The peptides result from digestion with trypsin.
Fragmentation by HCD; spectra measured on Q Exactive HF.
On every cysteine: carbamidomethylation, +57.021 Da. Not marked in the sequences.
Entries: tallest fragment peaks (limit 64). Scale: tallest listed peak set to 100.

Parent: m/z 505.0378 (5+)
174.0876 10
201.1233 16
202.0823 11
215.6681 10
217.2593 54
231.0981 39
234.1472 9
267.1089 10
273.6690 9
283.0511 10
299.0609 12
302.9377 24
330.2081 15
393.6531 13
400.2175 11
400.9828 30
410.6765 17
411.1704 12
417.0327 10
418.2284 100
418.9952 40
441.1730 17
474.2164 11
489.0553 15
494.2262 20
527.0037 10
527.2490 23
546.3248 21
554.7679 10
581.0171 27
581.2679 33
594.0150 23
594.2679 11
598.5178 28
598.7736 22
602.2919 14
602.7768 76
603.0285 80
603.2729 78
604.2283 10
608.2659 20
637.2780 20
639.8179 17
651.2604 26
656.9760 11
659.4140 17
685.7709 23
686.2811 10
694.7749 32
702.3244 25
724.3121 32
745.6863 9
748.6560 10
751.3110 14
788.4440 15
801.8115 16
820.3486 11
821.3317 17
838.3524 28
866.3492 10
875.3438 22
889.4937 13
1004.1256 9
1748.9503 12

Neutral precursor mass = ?
2520.153 Da, the result of (m/z minus 1.00728) times 5.

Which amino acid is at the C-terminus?
K, lysine.

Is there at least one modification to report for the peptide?
None.

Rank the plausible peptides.
LSSEHYSSQSHGNSMTELKPSSK (0.99)

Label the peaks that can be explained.
y4 = 418.23, y19^3 = 702.32, y5 = 546.32, y6 = 659.41, SSEH internal = 441.17, y12^2 = 639.82, b2 = 201.12, y6^2 = 330.21, y7 = 788.44, y17^3 = 602.29, b14^2 = 751.31, y8 = 889.49, y4-18 = 400.22, y5^2 = 273.67, y2 = 234.15

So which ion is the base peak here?
It is y4 at m/z 418.2284: the last 4 residues (PSSK), charge 1+.

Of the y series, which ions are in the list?
y2, y4, y5, y6, y7, y8, y12, y17 and y19.